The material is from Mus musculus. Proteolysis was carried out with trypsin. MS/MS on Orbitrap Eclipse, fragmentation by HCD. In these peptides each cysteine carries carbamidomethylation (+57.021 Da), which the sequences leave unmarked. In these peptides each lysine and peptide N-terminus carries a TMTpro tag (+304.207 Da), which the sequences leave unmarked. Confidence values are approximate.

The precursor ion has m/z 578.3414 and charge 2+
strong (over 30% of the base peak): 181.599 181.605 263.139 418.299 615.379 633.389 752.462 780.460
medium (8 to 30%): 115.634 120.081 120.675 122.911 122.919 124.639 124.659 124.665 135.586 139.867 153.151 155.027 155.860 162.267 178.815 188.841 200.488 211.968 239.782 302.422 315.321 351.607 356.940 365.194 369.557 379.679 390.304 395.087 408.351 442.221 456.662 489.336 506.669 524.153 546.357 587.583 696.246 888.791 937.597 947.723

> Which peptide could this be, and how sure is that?
IAGSFLPF
Confidence in the match: firm
Competing matches: none in contention

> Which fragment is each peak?
263.139 is y2; 418.299 is b1; 489.336 is b2; 546.357 is b3; 633.389 is b4; 780.460 is b5; 615.379 is b4-H2O; 390.304 is a1; 752.462 is a5; 120.081 is imm F